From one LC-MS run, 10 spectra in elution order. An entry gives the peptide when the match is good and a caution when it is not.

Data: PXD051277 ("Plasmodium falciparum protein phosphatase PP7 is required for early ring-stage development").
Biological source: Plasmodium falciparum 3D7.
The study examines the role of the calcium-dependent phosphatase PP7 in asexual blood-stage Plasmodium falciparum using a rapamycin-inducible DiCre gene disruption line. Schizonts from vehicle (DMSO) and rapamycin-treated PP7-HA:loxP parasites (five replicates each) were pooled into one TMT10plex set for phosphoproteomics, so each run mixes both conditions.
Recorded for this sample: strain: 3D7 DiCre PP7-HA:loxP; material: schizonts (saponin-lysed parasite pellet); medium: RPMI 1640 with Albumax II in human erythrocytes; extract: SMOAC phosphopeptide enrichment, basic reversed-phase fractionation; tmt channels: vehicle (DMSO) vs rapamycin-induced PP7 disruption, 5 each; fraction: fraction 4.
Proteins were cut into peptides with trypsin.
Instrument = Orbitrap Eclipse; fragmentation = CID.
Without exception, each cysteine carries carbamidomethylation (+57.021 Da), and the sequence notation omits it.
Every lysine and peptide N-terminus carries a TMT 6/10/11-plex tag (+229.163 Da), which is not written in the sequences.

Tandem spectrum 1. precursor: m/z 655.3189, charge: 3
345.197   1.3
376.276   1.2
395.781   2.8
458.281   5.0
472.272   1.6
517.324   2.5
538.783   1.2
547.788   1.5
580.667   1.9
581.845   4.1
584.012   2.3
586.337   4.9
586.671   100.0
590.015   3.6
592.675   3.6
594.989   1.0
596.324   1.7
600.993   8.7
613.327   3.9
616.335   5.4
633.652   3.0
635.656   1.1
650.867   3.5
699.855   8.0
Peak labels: 376.276 y1, 538.783 b7-98(2+), 633.652 precursor-64(3+)
Plausible peptides:
* REYIS[Phospho]TDEHM[Oxidation]K selected as M+1 (very low, 35%)
* REYIST[Phospho]DEHM[Oxidation]K selected as M+1 (very low, 20%)

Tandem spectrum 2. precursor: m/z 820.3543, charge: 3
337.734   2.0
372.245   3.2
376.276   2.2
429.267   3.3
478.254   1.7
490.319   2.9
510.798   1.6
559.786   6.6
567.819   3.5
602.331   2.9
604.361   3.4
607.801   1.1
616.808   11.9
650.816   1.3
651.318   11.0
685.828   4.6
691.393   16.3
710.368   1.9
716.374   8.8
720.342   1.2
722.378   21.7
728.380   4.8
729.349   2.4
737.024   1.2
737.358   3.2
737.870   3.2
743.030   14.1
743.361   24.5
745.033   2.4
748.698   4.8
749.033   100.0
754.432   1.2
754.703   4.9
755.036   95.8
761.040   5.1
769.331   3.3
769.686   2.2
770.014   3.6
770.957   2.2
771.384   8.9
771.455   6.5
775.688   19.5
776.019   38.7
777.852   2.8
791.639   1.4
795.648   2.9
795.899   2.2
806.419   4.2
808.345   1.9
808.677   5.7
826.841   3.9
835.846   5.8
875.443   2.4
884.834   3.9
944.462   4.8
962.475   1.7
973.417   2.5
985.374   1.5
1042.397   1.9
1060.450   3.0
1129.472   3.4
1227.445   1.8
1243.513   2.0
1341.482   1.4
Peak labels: 376.276 y1, 490.319 y2, 604.361 y3, 691.393 y4, 806.419 y5, 973.417 y6, 1060.450 y7, 1227.445 y8, 1341.482 y9, 754.432 b2, 478.254 b4(2+), 559.786 b5(2+), 616.808 b6(2+), 884.834 b10(2+), 985.374 b12(2+), 1042.397 b13(2+), 875.443 y6-98, 962.475 y7-98, 1129.472 y8-98, 1243.513 y9-98, 372.245 b3-98(2+), 429.267 b4-98(2+), 510.798 b5-98(2+), 567.819 b6-98(2+), 607.801 b6-18(2+), 651.318 b7-98(2+), 835.846 b10-98(2+)
Plausible peptides:
* S[Phospho]KSNYNS[Phospho]SS[Phospho]DSNNK (low, 55%)
* SKS[Phospho]NYNS[Phospho]SS[Phospho]DSNNK (very low, 35%)

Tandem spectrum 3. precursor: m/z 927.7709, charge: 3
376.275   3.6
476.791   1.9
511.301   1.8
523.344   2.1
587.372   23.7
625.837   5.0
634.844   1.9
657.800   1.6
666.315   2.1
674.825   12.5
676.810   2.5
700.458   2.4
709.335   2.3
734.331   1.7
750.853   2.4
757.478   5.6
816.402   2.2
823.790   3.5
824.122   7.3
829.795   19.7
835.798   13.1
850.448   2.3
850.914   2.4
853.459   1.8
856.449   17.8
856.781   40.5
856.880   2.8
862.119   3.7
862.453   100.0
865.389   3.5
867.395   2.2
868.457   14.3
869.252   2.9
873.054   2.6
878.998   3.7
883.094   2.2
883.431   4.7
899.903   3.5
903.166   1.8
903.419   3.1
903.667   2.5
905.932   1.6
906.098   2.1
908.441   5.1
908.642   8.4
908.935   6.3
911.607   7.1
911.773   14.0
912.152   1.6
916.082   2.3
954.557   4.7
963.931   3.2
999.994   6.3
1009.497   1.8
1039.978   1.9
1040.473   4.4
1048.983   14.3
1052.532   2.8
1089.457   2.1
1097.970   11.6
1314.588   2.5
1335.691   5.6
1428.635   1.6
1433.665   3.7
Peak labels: 376.275 y1, 587.372 y3, 700.458 y4, 757.478 y5, 1052.532 y7, 1433.665 y10, 476.791 b4(2+), 674.825 b7(2+), 865.389 b10(2+), 1097.970 b14(2+), 954.557 y7-98, 1335.691 y10-98, 511.301 b5-98(2+), 625.837 b7-98(2+), 666.315 b7-17(2+), 709.335 b8-98(2+), 816.402 b10-98(2+), 856.880 b10-17(2+), 899.903 b11-98(2+), 963.931 b12-98(2+), 1048.983 b14-98(2+), 1089.457 b14-17(2+)
Plausible peptides:
* NHKNS[Phospho]NDS[Phospho]TLS[Phospho]QGLPNK (high, 95%)

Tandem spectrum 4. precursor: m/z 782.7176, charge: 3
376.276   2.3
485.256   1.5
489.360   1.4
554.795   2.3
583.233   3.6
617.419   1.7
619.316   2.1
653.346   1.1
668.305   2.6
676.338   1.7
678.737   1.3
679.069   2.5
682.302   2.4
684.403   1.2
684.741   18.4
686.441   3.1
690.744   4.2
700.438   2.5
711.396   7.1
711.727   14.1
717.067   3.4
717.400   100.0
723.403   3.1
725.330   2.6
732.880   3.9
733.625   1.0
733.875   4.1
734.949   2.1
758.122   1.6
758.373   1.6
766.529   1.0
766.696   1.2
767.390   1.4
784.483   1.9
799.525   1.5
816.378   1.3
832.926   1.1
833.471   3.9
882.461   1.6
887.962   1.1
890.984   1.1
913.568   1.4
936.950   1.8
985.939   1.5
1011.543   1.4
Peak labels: 376.276 y1, 489.360 y2, 617.419 y3, 1011.543 y6, 832.926 y9(2+), 882.461 y10(2+), 583.233 b3, 682.302 b4, 668.305 b7(2+), 725.330 b8(2+), 985.939 b12(2+), 686.441 y4-98, 767.390 y4-17, 799.525 y5-98, 913.568 y6-98, 700.438 y8-98(2+), 833.471 y10-98(2+), 890.984 y11-98(2+), 485.256 b3-98, 554.795 b6-98(2+), 619.316 b7-98(2+), 676.338 b8-98(2+), 732.880 b9-98(2+), 816.378 b10-98(2+), 936.950 b12-98(2+)
Plausible peptides:
* AS[Phospho]DVS[Phospho]KENIS[Phospho]QLK (high, 95%)

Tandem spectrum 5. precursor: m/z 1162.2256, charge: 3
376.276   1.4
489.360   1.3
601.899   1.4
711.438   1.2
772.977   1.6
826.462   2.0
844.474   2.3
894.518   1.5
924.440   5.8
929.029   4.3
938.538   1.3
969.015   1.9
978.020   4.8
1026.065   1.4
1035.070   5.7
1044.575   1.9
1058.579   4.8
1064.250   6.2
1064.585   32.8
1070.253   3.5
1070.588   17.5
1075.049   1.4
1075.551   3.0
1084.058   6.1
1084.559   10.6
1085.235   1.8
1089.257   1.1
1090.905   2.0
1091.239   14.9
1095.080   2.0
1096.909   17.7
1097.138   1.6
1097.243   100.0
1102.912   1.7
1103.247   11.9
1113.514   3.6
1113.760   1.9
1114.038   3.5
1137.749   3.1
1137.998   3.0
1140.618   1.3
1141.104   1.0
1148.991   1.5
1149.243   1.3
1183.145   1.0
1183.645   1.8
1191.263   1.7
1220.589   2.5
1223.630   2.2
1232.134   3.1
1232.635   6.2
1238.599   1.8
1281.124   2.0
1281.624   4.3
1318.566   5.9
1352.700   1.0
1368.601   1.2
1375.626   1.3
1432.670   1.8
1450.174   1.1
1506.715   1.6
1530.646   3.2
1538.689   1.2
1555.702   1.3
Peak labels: 376.276 y1, 489.360 y2, 601.899 y6(2+), 772.977 y9(2+), 894.518 y11(2+), 978.020 y12(2+), 1084.058 y14(2+), 1281.124 y17(2+), 924.440 b5, 1318.566 b8, 1530.646 b10, 929.029 y12-98(2+), 969.015 y12-18(2+), 1035.070 y14-98(2+), 1075.049 y14-18(2+), 1075.551 y14-17(2+), 1232.134 y17-98(2+), 711.438 b4-98, 826.462 b5-98, 1220.589 b8-98, 1432.670 b10-98, 1368.601 b18-18(2+), 1084.559 y14(2+) iso1, 1232.635 y17-98(2+) iso1, 1281.624 y17(2+) iso1
Plausible peptides:
* IERT[Phospho]DS[Phospho]NIPDS[Phospho]NENVENKIEIK (moderate, 80%)

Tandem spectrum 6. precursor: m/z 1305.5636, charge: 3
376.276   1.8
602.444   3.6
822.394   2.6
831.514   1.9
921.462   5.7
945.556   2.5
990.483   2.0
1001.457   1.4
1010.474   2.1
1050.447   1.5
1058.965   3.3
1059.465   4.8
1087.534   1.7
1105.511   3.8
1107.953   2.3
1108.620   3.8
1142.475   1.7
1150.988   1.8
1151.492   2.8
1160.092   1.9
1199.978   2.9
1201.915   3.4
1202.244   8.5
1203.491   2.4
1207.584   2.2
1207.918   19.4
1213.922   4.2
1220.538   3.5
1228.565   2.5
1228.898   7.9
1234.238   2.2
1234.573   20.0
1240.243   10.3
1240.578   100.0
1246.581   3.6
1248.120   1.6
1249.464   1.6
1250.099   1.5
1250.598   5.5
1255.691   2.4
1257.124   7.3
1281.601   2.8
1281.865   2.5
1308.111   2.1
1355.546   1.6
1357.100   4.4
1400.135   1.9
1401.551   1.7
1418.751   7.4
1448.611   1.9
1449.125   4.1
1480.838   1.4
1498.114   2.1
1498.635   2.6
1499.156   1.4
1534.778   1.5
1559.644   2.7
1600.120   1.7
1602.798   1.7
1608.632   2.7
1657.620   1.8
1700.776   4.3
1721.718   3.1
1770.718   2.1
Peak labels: 376.276 y1, 602.444 y3, 831.514 y5, 945.556 y6, 1108.620 y7, 1255.691 y8, 1418.751 y9, 1700.776 y11, 822.394 b5, 921.462 b6, 1203.491 b8, 1050.447 b13(2+), 1107.953 b14(2+), 1602.798 y11-98, 1250.099 y16-98(2+), 1448.611 y19-98(2+), 990.483 b7-98, 1105.511 b8-98, 1220.538 b9-98, 1401.551 b10-98, 1001.457 b13-98(2+), 1058.965 b14-98(2+), 1199.978 b16-98(2+), 1059.465 b14-98(2+) iso1, 1449.125 y19-98(2+) iso1
Plausible peptides:
* SNNNYVS[Phospho]DDT[Phospho]NEKDS[Phospho]DYFYNNDILK (very high, 98%)

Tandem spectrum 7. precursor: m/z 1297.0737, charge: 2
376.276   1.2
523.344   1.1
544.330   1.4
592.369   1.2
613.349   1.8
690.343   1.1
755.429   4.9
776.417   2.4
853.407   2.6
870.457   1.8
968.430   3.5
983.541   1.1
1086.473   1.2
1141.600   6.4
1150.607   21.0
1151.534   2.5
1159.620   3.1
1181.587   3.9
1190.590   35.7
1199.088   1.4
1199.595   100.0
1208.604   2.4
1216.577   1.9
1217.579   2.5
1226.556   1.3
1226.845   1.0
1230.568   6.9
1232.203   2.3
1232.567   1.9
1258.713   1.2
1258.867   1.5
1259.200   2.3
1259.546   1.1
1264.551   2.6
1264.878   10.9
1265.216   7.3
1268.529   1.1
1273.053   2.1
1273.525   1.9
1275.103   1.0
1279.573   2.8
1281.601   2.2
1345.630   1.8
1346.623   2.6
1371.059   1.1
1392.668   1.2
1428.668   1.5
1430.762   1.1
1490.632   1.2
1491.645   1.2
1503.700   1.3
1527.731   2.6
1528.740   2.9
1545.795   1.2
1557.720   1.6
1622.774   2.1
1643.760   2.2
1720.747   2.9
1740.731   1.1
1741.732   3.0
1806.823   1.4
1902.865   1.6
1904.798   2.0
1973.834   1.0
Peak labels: 376.276 y1, 523.344 y2, 690.343 y3, 853.407 y4, 968.430 y5, 1490.632 y9, 544.330 b3, 1216.577 b8, 1345.630 b9, 1740.731 b12, 592.369 y3-98, 755.429 y4-98, 870.457 y5-98, 983.541 y6-98, 1279.573 y8-98, 1392.668 y9-98, 613.349 b4-98, 776.417 b5-98, 1086.473 b7-17, 1527.731 b11-98, 1217.579 b8 iso1, 1346.623 b9 iso1, 1491.645 y9 iso1, 1528.740 b11-98 iso1
Plausible peptides:
* TNVS[Phospho]YTQIES[Phospho]IDYS[Phospho]FK (moderate, 75%)
* TNVSYT[Phospho]QIES[Phospho]IDYS[Phospho]FK (very low, 10%)

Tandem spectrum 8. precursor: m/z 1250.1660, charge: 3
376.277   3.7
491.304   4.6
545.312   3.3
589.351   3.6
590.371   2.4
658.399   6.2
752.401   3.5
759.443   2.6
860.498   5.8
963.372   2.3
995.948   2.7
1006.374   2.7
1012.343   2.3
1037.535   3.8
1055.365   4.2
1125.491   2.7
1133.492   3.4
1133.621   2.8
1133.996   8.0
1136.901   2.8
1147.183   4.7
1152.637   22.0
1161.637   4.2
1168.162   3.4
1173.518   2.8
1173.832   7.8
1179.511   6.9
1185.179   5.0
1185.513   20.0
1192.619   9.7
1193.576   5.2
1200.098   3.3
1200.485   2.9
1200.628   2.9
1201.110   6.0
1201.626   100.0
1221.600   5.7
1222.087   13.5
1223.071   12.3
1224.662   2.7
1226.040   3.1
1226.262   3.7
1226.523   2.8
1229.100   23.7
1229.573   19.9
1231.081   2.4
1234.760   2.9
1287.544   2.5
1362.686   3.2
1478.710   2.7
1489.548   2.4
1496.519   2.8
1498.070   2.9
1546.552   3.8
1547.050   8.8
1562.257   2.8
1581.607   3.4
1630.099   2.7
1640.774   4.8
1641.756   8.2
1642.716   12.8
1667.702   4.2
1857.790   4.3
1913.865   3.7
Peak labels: 376.277 y1, 491.304 y2, 590.371 y3, 545.312 b3, 658.399 b4, 759.443 b5, 860.498 b6, 1133.621 b8, 1362.686 b10, 1640.774 b12
Plausible peptides:
* SDIITTCLDNDYSNM[Oxidation]NYS[Phospho]S[Phospho]DNS[Phospho]YVDK (very low, 35%)
* SDIITTCLDNDYS[Phospho]NM[Oxidation]NYS[Phospho]S[Phospho]DNSYVDK (very low, 10%)
* SDIITTCLDNDYS[Phospho]NM[Oxidation]NYSS[Phospho]DNS[Phospho]YVDK (very low, 10%)
* SDIITTCLDNDYS[Phospho]NM[Oxidation]NYS[Phospho]SDNS[Phospho]YVDK (very low, 10%)

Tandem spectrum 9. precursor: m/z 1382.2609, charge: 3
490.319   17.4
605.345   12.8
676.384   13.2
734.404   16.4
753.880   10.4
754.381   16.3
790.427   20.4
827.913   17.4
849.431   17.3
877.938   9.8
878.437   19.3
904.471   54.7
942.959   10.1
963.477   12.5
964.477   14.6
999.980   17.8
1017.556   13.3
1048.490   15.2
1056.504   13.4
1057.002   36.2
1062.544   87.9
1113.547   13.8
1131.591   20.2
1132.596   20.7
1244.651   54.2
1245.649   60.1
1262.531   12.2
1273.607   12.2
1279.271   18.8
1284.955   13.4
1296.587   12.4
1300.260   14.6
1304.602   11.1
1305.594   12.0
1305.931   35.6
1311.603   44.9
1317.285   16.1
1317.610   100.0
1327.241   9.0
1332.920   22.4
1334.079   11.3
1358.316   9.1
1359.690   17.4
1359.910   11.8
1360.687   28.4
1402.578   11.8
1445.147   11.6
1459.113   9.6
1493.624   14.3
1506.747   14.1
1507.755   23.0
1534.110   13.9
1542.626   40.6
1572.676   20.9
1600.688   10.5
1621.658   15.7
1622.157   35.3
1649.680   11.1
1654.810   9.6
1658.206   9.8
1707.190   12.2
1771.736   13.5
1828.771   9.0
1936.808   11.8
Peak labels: 490.319 y2, 605.345 y3, 676.384 y4, 790.427 y5, 904.471 y6, 1017.556 y7, 1131.591 y8, 1245.649 y9, 1359.690 y10, 1506.747 y11, 753.880 y11(2+), 877.938 y13(2+), 1056.504 y16(2+), 734.404 b4, 849.431 b5, 963.477 b6, 1062.544 b7, 1244.651 b9-98, 754.381 y11(2+) iso1, 878.437 y13(2+) iso1, 964.477 b6 iso1, 1132.596 y8 iso1, 1360.687 y10 iso1, 1507.755 y11 iso1
Plausible peptides:
* YNNIDNVS[Phospho]IS[Phospho]S[Phospho]EDINNETFFNNNINNADNK (moderate, 70%)
* YNNIDNVS[Phospho]ISS[Phospho]EDINNET[Phospho]FFNNNINNADNK (very low, 15%)
* YNNIDNVS[Phospho]IS[Phospho]SEDINNET[Phospho]FFNNNINNADNK (very low, 10%)

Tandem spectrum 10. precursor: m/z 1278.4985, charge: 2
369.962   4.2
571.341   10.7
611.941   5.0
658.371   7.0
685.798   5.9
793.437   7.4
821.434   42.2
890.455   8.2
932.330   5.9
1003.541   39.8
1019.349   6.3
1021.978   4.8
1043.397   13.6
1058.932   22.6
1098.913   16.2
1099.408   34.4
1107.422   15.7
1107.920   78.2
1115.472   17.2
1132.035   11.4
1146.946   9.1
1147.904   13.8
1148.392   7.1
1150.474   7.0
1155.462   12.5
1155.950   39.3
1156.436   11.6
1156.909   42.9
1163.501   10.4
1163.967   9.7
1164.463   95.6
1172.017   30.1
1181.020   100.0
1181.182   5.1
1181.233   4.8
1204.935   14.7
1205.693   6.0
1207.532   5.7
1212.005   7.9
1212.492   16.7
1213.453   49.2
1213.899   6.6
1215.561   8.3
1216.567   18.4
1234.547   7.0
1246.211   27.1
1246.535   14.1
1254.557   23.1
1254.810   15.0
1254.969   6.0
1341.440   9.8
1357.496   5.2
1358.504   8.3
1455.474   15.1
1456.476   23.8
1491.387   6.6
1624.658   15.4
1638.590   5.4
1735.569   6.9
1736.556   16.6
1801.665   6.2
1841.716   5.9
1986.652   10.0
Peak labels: 932.330 y7, 1341.440 y10, 1455.474 y11, 1735.569 y13, 571.341 b3, 658.371 b4, 821.434 b5, 1215.561 b8, 1624.658 b11, 1357.496 y11-98, 890.455 b6-98, 1003.541 b7-98, 793.437 a5, 1358.504 y11-98 iso1, 1456.476 y11 iso1
Plausible peptides:
* NINSYS[Phospho]INS[Phospho]NQS[Phospho]M[Oxidation]DEELL (moderate, 80%)